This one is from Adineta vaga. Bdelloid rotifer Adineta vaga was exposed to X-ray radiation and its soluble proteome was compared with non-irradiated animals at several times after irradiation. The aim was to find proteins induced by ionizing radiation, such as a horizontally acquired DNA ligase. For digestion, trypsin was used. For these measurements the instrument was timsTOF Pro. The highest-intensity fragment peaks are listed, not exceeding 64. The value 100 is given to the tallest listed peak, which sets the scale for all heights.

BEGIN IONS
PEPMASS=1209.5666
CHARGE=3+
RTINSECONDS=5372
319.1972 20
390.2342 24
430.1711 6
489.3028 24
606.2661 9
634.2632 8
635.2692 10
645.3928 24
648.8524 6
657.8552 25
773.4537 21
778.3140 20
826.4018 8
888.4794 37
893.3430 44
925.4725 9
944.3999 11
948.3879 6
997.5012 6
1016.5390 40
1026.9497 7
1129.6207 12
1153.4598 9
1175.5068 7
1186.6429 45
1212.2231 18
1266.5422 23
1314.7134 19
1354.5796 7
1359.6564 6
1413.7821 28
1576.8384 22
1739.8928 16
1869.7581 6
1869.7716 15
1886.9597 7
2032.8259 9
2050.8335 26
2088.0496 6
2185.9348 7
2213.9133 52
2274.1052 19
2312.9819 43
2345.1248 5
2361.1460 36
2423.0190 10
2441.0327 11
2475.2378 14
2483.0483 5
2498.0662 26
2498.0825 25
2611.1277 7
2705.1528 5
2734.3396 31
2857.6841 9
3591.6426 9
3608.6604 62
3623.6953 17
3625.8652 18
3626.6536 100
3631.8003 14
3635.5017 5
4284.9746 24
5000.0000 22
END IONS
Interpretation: NWEGFGSDPYLSGENAYFYTQGIQDQGVIATAK (85%)
Calculated mass: 3625.6638 Da | Error: +3.9 ppm | Bond coverage: 11 of 32 | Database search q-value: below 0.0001 | Source protein: Probable beta-glucosidase G (EDS130_LOCUS35076, A0A816FCK7) | Location: 149-181 | Observed mass: 3625.678 Da | Stretches of unproven order: N1-E3, G4-F5, G6-S7, P9-Y10, G13-E14, N15-Y17, F18-I29, T31-K33
Fragment ions:
3626.65	prec
893.34	b8
2361.15	y22
2734.34	y25
390.23	y4
1266.54	b11
319.20	y3
778.31	b7
2274.11	y21
1739.89	y16
1869.77	b17-H2O
606.27	a5
1153.46	b10
634.26	b5
430.17	b3
2088.05	y19